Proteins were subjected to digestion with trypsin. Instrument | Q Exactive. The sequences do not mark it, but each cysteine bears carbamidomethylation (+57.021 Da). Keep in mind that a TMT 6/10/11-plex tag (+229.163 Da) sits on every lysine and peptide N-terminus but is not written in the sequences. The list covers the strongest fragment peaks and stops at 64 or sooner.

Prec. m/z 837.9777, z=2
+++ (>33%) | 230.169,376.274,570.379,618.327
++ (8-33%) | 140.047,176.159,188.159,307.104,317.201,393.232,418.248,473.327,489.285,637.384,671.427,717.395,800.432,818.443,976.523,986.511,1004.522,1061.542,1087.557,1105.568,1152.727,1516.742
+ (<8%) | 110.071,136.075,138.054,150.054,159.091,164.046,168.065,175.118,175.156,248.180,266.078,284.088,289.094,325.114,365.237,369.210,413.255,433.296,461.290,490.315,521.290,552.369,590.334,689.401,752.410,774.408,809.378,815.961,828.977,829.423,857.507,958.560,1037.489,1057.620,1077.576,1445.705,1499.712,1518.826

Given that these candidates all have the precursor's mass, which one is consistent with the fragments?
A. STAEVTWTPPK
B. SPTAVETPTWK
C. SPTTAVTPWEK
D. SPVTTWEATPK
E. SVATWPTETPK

Result: A, STAEVTWTPPK. b and y ions matched: 15 for A, 2 for B, 2 for C, 3 for D and 3 for E.

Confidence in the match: 99%
Labelled peaks: immonium W = 159.091, intact tag = 230.169, b1+ = 317.201, y1+ = 376.274, b2+ = 418.248, a3+ = 461.290, y2+ = 473.327, b3+ = 489.285, y3-H2O+ = 552.369, y3+ = 570.379, a4+ = 590.334, b4+ = 618.327, y4+ = 671.427, a5+ = 689.401, b5+ = 717.395, b6-H2O+ = 800.432, b6+ = 818.443, y5+ = 857.507, y6+ = 958.560, a7+ = 976.523, b7-H2O+ = 986.511, b7+ = 1004.522, y7+ = 1057.620, a8+ = 1077.576, b8-H2O+ = 1087.557, b8+ = 1105.568